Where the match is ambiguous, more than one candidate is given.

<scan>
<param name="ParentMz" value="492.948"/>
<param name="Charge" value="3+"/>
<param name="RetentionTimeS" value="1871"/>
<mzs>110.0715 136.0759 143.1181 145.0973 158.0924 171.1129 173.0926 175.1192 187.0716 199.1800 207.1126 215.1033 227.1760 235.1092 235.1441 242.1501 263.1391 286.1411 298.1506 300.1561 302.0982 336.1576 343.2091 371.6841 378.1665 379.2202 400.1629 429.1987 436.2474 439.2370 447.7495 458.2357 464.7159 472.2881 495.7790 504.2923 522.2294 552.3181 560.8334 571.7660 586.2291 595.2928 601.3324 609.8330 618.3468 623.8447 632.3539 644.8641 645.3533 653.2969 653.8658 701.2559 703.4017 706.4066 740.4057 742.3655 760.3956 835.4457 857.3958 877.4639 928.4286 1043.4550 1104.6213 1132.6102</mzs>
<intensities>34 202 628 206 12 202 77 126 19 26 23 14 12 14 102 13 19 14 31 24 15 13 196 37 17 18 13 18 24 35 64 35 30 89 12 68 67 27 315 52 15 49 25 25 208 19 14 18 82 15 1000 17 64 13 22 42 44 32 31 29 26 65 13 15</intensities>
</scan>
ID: AVADLLHREPTVR - 99%
Mods: none
Molecular formula: C64H109N21O19
Monoisotopic mass: 1475.8209 Da
Matched intensity: 67%
Bond coverage: 10 of 12
Protein: ATP synthase subunit delta (atpH, Q0RDB1)
Position in protein: 42-54
Protein's organism: Frankia alni
Observed mass: 1475.822 Da
Identified fragments: {"110.07": "immonium H", "143.12": "a2", "158.09": "y1-NH3", "171.11": "b2", "175.12": "y1", "187.07": "int. AD", "199.18": "int. LL-CO", "227.18": "int. LL", "242.15": "b3", "286.14": "int. VAD", "300.16": "int. ADL", "379.22": "y6^2+", "436.25": "y11^3+", "439.24": "y7-NH3^2+", "447.75": "y7^2+", "472.29": "y4", "495.78": "y8-NH3^2+", "504.29": "y8^2+", "552.32": "y9-NH3^2+", "560.83": "y9^2+", "601.33": "y5", "609.83": "y10-NH3^2+", "618.35": "y10^2+", "644.86": "y11-H2O^2+", "645.35": "y11-NH3^2+", "653.87": "y11^2+", "703.40": "y12^2+", "740.41": "y6-NH3", "877.46": "y7-NH3"}
Probably co-isolated: TAYVDADFHDPAR, charge 3, m/z 493.23; its peaks: b2 173.09, b3 336.16, y3 343.21, y4 458.24, y5 595.29, y6 742.37, y7 857.40, y8 928.43, y9 1043.46

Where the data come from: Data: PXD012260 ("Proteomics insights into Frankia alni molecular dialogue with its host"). The sample originates from Frankia alni ACN14a. Proteins briefly run into SDS-PAGE, excised as a single band, trypsin-digested; peptides analysed by nanoLC-MS/MS on a Q Exactive HF. Experimental condition: strain: ACN14a. Enzyme: trypsin.